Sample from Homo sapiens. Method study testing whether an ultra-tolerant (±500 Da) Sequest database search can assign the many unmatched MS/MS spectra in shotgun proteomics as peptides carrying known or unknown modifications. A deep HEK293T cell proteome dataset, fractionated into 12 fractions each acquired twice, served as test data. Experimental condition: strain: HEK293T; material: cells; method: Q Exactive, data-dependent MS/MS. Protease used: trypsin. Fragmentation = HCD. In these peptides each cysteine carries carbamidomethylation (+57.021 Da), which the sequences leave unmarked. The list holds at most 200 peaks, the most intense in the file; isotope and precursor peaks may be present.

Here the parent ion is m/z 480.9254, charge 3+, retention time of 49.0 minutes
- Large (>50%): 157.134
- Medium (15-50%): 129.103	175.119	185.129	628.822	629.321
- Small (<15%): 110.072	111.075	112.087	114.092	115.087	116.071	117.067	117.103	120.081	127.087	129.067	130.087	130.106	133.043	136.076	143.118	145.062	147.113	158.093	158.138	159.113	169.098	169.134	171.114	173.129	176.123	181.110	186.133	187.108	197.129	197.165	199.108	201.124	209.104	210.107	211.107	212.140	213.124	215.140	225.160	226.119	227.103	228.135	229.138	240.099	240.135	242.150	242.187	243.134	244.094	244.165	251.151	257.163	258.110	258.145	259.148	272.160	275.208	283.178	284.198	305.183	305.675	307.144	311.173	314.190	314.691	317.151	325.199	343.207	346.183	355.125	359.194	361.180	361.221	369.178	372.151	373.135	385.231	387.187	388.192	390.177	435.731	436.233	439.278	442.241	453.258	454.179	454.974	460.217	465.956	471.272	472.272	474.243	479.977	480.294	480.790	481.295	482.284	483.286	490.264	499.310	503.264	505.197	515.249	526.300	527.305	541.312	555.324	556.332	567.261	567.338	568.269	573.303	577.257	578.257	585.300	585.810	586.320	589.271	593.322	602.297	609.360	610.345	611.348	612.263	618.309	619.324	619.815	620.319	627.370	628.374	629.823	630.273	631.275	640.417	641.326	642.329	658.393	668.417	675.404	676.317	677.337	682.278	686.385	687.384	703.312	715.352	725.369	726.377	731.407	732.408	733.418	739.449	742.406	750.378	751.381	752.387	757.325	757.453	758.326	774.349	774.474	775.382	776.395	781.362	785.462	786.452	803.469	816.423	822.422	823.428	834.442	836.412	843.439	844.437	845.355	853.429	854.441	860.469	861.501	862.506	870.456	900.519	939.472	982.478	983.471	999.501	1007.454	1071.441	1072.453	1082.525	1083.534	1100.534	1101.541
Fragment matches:
y1 +R	175.119
y4 +PAR	499.310
y5 +Q	627.370
y5++	314.190
y7 +QD	870.456
y7++	435.731
y8 +E	999.501
y11++ +SGL	628.822
b2 +AI	185.129
b3 +S	272.160
y1-NH3	158.093
y3-NH3	385.231
y5-NH3	610.345
y5-NH3++	305.675
y6-NH3	725.369
y7-NH3	853.429
y8-NH3	982.478
y11-H2O++	619.815
b4-H2O	311.173
a2	157.134
a3	244.165
internal SG-CO	117.067
internal GL-CO	143.118
internal SG	145.062
internal PA	169.098
internal GL	171.114
internal IS-CO	173.129
internal IS	201.124
internal LE-CO	215.140
internal QP	226.119
internal EQ-H2O	240.099
internal ISG-H2O	240.135
internal LE	243.134
internal QD	244.094
internal EQ	258.110
internal ISG	258.145
internal PAR	325.199
internal EQD-H2O	355.125
internal QDQ	372.151
internal EQD	373.135
internal SGLE	387.187
internal QPAR	453.258
imm(R-NH3)	112.087
a2 13C	158.138
y1 13C	176.123
b2 13C	186.133
internal ISG 13C	259.148
y5++ 13C	314.691
internal SGLE 13C	388.192
y5-NH3 13C	611.348
y5 13C	628.374
y11++ 13C	629.321
y11++ 13C2	629.823
y6-NH3 13C	726.377
Possible identities: {"AISGLEQDQPARR": 0.90}
Elemental formula: C59H101N21O21
Mass error: +4.4 ppm
Share of listed intensity explained: 51%
Backbone bonds with an ion: 7 of 12
Protein match: Zinc finger protein ZPR1 (ZPR1, O75312)
Species: Homo sapiens